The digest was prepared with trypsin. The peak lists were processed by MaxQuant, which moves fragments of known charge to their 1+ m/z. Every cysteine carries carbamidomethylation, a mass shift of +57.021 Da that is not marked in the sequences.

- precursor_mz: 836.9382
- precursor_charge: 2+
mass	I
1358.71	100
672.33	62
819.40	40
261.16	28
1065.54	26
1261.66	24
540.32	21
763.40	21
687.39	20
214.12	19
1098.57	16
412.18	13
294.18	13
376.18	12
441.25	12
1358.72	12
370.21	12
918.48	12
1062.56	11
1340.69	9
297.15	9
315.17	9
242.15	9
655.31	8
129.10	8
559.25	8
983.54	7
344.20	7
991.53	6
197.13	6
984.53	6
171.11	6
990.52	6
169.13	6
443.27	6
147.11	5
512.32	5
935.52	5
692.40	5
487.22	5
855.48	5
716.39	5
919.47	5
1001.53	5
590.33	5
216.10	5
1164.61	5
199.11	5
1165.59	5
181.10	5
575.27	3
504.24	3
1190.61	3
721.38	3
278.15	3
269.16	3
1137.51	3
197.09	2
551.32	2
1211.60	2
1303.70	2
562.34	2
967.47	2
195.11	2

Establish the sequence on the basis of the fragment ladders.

Precursor m/z 836.9382, charge 2+, neutral mass 1671.862 Da.

The y series goes from the C-terminus, and its starting value is water plus a proton (19.018):
y1 147.11: +128.09 = K
y2 261.16: +114.05 = N
y3 376.18: +115.02 = tentatively D
y4 504.24: +128.06 = Q
y5 575.27: +71.03 = A
y6 672.33: +97.06 = P
y7 819.40: +147.07 = F
y8 918.48: +99.08 = V
y9 1065.54: +147.06 = F
y10 1164.61: +99.07 = V
y11 1261.66: +97.05 = P
y12 1358.71: +97.05 = P
Delta (MH+ - last y): 314.16 = tentatively K + W, order unknown

Series: b; read from: N-terminus; start: a proton (1.007):
b2 214.12: +213.11 = tentatively G + R, or N + V, order unknown
b3 315.17: +101.05 = T

Together the steps give [213.11]TPPVFVFPAQ[115.02]NK, with each open stretch written as its mass.

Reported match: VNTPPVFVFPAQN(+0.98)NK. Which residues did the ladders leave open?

213.11 Da is VN, whose residues add up to 213.111.
115.02 Da is N(+0.98), whose residues add up to 115.027.
Its calculated mass is 1671.862 Da, and the precursor gives 1671.862.

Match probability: 95%
Explained peaks: y1 = 147.11 | y2 = 261.16 | y3 = 376.18 | y4 = 504.24 | y5 = 575.27 | y6 = 672.33 | y7 = 819.40 | y8 = 918.48 | y9 = 1065.54 | y10 = 1164.61 | y11 = 1261.66 | y12 = 1358.71 | b2 = 214.12 | b3 = 315.17 | y1-H2O = 129.10 | y4-NH3 = 487.22 | y6-NH3 = 655.31 | y13-H2O++ = 721.38 | b2-NH3 = 197.09 | b3-H2O = 297.15 | b6-H2O = 590.33 | b9-H2O = 983.54 | internal PV-CO = 169.13 | internal TP-CO = 171.11 | internal TP-H2O = 181.10 | internal PP = 195.11 | internal PV = 197.13 | internal TP = 199.11 | internal NT = 216.10 | internal PPV = 294.18 | internal PVF = 344.20 | internal PAQN(+0.98) = 412.18 | internal PPVF = 441.25 | internal PVFV = 443.27 | internal PPVFV = 540.32 | internal PPVFVF = 687.39